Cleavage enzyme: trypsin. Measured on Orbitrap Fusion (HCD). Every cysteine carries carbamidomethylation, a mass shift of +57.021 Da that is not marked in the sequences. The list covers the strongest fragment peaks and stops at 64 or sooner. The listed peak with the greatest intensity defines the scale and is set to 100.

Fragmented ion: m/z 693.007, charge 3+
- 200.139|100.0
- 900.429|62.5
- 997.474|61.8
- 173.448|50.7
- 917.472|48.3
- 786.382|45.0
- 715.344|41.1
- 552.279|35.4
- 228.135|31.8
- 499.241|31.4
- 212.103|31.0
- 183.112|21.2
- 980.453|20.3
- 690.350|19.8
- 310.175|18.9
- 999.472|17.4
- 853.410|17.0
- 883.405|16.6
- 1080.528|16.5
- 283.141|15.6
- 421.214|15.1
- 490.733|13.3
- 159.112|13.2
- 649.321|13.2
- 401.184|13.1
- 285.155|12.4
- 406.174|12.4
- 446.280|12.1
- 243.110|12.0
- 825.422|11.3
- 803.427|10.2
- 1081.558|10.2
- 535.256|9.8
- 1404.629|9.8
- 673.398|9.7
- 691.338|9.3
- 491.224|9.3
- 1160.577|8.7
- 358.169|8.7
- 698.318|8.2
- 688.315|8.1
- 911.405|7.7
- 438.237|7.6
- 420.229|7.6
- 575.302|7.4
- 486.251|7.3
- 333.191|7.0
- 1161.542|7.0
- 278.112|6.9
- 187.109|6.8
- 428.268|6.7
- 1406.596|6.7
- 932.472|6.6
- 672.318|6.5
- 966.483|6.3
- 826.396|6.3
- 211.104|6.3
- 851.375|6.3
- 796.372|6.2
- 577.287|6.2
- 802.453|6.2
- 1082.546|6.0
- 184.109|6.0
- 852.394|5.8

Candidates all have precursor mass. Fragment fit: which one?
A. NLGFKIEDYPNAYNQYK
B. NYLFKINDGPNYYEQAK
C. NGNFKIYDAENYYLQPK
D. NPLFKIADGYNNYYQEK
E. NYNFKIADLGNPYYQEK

Option A, NLGFKIEDYPNAYNQYK. b and y ions matched: 16 for A, 2 for B, 1 for C, 1 for D and 2 for E.

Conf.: 0.99
Fragment matches:
| m/z | ion |
|---|---|
| 200.139 | a_2 |
| 900.429 | y_7 |
| 997.474 | y_8 |
| 917.472 | b_8 |
| 786.382 | y_6 |
| 715.344 | y_5 |
| 552.279 | y_4 |
| 228.135 | b_2 |
| 499.241 | y_8++ |
| 212.103 | internal-PN |
| 980.453 | y_8-NH3 |
| 310.175 | y_2 |
| 883.405 | y_7-NH3 |
| 1080.528 | b_9 |
| 283.141 | internal-PNA |
| 421.214 | y_3-NH3 |
| 490.733 | y_8-NH3++ |
| 285.155 | b_3 |
| 406.174 | internal-YNQ |
| 446.280 | internal-LGFK |
| 243.110 | internal-NQ |
| 535.256 | y_4-NH3 |
| 1404.629 | y_11 |
| 673.398 | b_6 |
| 1160.577 | b_10-NH3 |
| 358.169 | y_5++ |
| 698.318 | y_5-NH3 |
| 438.237 | y_3 |
| 333.191 | internal-GFK |
| 278.112 | internal-YN |
| 211.104 | b_2-NH3 |
| 802.453 | b_7 |
| 184.109 | internal-PN-CO |